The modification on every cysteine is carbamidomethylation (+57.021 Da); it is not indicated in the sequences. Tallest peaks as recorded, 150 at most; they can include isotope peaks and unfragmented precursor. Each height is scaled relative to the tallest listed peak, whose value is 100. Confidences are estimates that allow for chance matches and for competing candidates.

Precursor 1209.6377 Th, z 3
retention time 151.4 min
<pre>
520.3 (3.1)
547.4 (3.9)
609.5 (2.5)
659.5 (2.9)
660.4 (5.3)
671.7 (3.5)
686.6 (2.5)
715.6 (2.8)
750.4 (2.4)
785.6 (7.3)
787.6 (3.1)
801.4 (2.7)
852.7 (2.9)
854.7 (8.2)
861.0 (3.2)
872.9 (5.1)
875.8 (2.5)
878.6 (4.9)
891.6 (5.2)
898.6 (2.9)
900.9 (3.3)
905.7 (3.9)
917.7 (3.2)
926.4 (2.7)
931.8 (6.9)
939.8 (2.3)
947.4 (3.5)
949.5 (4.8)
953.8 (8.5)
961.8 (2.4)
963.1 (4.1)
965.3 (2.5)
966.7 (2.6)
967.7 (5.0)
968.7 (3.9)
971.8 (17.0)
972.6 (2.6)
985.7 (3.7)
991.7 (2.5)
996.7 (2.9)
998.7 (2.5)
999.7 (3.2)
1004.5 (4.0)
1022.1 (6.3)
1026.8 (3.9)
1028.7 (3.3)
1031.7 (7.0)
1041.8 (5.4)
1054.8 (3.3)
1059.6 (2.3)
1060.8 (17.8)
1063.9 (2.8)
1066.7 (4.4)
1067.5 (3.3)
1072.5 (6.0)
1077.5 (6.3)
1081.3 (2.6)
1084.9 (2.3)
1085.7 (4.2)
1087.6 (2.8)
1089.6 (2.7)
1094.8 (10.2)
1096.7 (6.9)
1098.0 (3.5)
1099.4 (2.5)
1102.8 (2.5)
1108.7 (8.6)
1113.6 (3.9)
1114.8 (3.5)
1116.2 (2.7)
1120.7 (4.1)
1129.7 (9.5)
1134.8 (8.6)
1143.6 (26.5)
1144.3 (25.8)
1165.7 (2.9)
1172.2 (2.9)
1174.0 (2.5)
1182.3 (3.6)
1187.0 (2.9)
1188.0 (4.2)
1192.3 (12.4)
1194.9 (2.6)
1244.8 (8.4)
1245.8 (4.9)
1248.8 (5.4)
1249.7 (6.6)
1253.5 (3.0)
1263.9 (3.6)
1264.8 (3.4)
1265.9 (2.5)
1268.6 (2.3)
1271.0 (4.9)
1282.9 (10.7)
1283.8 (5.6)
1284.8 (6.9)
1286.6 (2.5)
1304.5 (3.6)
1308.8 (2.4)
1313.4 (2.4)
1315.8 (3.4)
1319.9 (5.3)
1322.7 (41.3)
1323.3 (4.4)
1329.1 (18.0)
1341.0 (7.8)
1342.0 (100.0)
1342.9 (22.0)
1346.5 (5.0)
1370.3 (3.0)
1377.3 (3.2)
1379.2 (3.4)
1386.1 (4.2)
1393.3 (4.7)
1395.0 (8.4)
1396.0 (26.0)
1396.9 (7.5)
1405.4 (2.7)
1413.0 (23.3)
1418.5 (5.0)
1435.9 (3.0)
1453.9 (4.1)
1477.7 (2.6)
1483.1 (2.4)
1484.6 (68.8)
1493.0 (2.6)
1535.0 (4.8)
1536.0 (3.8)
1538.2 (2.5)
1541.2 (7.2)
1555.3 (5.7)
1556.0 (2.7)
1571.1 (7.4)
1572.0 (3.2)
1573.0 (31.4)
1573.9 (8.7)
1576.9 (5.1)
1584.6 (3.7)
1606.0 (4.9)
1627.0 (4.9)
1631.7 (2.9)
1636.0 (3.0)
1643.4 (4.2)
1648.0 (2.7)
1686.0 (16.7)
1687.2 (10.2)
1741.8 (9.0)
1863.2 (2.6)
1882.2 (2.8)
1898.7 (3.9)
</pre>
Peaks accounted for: 547.4 b5 | 931.8 y9 | 953.8 b9-H2O | 971.8 b18 2+ or b9 | 1060.8 y10 | 1134.8 b21-H2O 2+ | 1143.6 b21 2+ | 1174.0 y11 | 1192.3 b22 2+ | 1244.8 y12 | 1245.8 y12 13C | 1329.1 y25 2+ | 1342.0 y13 | 1342.9 y13 13C | 1395.0 y14-H2O | 1396.0 y14-NH3 | 1396.9 y14-NH3 13C | 1413.0 y14 | 1484.6 y28 2+ | 1573.0 y15 | 1573.9 y15 13C | 1627.0 b15 | 1686.0 y16
Leading candidate: DFVNALPTLPDSKEVESVICAPAIQ[Deamidated]LDALTTAVK
Conf.: high
Chemical formula: C161H264N38O54S | Calculated monoisotopic mass: 3625.8801 Da | Share of listed intensity explained: 44% | Bonds covered: 12 of 33 | From protein: Triosephosphate isomerase (tpiA, A6QF83) | Residues: 21-54 | Organism: Staphylococcus aureus | Order taken from the database: D1-A5, P7-L9, P10-V15, E16-V18, L26-K34

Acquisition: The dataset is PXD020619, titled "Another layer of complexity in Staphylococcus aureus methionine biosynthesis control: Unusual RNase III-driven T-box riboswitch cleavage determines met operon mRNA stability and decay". Sample source (organism): Staphylococcus aureus subsp. aureus str. Newman. Experimental condition: strain: Newman; material: cells; medium: chemically defined medium without methionine; treatment: methionine addition after methionine deprivation; dose: 10 mM methionine; time: 240 min after methionine addition; method: Orbitrap Elite, label-free. Protease used: trypsin. MS/MS fragmentation: CID. Fragment masses are of low resolution, good to about 0.5 m/z.